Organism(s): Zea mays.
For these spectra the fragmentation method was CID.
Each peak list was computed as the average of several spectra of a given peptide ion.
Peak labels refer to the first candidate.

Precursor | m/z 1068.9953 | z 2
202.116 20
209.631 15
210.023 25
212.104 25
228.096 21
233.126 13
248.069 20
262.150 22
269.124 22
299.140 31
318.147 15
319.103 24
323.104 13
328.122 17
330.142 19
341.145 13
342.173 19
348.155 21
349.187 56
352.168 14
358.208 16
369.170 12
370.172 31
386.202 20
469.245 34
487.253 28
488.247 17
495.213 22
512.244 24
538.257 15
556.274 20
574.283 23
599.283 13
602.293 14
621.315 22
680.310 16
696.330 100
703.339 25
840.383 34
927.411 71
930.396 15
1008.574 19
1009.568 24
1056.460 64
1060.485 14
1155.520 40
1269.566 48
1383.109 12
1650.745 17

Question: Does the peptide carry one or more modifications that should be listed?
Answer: Negative.

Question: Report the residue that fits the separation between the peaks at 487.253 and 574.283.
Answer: The gap equals 87.030 and corresponds to serine (S), which has a residue mass of 87.032.

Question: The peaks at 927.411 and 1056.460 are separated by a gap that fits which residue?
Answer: The spacing of 129.049 matches glutamate (E), whose residue mass is 129.043.

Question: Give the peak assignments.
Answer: y2 (262.150), y3 (349.187), y4 (512.244), y5 (599.283), y6 (696.330), y8 (840.383), y9 (927.411), y10 (1056.460), y11 (1155.520), y12 (1269.566), y15 (1650.745), b4 (386.202), b5 (487.253), b6 (574.283), y4-NH3 (495.213), b4-NH3 (369.170), b5-H2O (469.245), b6-H2O (556.274), b7-H2O (703.339), a4 (358.208), precursor-NH3^2 (1060.485), internal PSY-H2O (330.142), internal PSY (348.155)

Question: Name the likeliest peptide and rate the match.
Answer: VGTQTSFFNVESGSPSYSSR
Probability correct: 0.99
Other candidates: n/a

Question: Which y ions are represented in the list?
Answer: y2, y3, y4, y5, y6, y8, y9, y10, y11, y12 and y15.

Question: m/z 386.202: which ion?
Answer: Assignment for m/z 386.202: b4, i.e. the first 4 residues (VGTQ), charge 1+.

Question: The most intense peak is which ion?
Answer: At m/z 696.330 the ion is y6, which denotes the last 6 residues (PSYSSR), charge 1+.

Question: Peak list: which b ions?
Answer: b4, b5 and b6.